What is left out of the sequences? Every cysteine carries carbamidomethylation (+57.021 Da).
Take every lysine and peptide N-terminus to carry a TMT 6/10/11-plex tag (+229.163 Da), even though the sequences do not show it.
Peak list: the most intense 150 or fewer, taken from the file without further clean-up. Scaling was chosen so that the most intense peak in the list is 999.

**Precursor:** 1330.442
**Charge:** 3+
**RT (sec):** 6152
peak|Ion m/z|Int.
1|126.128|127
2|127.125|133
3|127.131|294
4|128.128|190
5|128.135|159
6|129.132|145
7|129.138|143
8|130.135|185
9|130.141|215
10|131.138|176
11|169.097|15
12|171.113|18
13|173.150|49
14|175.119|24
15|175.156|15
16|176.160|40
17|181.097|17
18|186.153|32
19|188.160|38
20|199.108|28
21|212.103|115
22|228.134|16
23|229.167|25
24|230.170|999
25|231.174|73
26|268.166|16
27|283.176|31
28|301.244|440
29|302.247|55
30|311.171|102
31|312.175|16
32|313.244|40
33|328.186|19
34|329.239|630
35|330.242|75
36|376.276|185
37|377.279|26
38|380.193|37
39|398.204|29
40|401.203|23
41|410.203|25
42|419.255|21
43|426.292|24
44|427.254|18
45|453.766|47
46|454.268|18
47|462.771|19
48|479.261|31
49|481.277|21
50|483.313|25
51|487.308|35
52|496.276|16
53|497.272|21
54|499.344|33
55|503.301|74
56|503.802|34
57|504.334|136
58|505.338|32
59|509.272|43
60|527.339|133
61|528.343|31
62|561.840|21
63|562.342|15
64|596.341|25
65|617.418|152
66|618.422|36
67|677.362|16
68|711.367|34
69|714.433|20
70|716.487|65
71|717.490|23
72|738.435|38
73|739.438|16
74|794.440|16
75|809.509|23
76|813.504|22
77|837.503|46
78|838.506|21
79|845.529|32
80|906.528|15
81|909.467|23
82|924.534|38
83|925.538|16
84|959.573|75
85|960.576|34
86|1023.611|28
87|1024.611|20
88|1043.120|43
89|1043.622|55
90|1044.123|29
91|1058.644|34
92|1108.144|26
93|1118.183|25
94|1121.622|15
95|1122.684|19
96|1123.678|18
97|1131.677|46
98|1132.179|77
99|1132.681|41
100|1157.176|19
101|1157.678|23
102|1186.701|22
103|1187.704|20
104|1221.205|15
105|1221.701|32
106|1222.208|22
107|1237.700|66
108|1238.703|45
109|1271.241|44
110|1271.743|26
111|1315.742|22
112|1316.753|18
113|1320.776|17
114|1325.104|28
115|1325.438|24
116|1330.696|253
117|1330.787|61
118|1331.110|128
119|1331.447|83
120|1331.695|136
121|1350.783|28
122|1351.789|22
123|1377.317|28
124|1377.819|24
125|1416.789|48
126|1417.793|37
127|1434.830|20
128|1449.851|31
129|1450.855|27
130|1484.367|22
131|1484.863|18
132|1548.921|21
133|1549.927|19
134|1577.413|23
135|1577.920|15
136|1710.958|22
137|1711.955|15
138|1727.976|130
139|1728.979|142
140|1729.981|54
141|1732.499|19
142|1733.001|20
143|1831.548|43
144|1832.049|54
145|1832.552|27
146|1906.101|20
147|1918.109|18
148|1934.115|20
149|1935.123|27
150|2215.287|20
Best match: VPTPNVSVVDLVVQVEKPTITEQVNEVLQK
Confidence: 99%
Chemical formula: C171[13C]12H309N40[15N]3O54; Monoisotopic mass: 3988.3069 Da; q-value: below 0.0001
Marked peaks: 376.28 = y1+, 504.33 = y2+, 617.42 = y3+, 716.49 = y4+, 845.53 = y5+, 959.57 = y6+, 1058.64 = y7+, 1186.70 = y8+, 1315.74 = y9+, 1416.79 = y10+, 1727.98 = y13+, 1043.12 = y14++, 1157.18 = y16++, 1221.21 = y17++, 329.24 = b1+, 426.29 = b2+, 527.34 = b3+, 738.44 = b5+, 837.50 = b6+, 924.53 = b7+, 1023.61 = b8+, 1237.70 = b10+, 1350.78 = b11+, 1449.85 = b12+, 1548.92 = b13+, 1131.68 = b17++, 487.31 = y2-NH3+, 1710.96 = y13-NH3+, 906.53 = b7-H2O+, 301.24 = a1+, 499.34 = a3+, 809.51 = a6+, 171.11 = int. PT-CO, 181.10 = int. PT-H2O, 199.11 = int. PT, 212.10 = int. PN, 228.13 = int. VQ, 311.17 = int. PNV, 328.19 = int. VDL, 398.20 = int. PNVS, 401.20 = int. SVVD, 410.20 = int. PTPN, 427.25 = int. VVDL, 497.27 = int. PNVSV, 509.27 = int. PTPNV, 596.34 = int. PNVSVV, 714.43 = int. QVEK, 230.17 = cleaved tag, 126.13 = reporter ion, 127.13 = reporter ion, 127.13 = reporter ion, 128.13 = reporter ion, 128.14 = reporter ion, 129.13 = reporter ion, 129.14 = reporter ion, 130.14 = reporter ion, 130.14 = reporter ion, 131.14 = reporter ion, 231.17 = cleaved tag isotope, 302.25 = a1+ isotope, 312.18 = int. PNV isotope, 330.24 = b1+ isotope, 377.28 = y1+ isotope, 505.34 = y2+ isotope, 528.34 = b3+ isotope, 618.42 = y3+ isotope, 717.49 = y4+ isotope, 739.44 = b5+ isotope, 838.51 = b6+ isotope, 925.54 = b7+ isotope, 960.58 = y6+ isotope, 1024.61 = b8+ isotope, 1043.62 = y14++ isotope, 1044.12 = y14++ 2nd isotope, 1132.18 = b17++ isotope, 1132.68 = b17++ 2nd isotope, 1157.68 = y16++ isotope, 1187.70 = y8+ isotope, 1221.70 = y17++ isotope, 1222.21 = y17++ 2nd isotope, 1238.70 = b10+ isotope, 1316.75 = y9+ isotope, 1351.79 = b11+ isotope, 1417.79 = y10+ isotope, 1450.86 = b12+ isotope, 1549.93 = b13+ isotope, 1711.96 = y13-NH3+ isotope, 1728.98 = y13+ isotope, 1729.98 = y13+ 2nd isotope

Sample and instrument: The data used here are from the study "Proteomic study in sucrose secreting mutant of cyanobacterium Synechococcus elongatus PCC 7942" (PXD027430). Taxonomy: Synechococcus elongatus PCC 7942 = FACHB-805. Sample conditions: strain: PCC 7942. The sample was digested using trypsin. The experiment used Q Exactive HF as its mass spectrometer.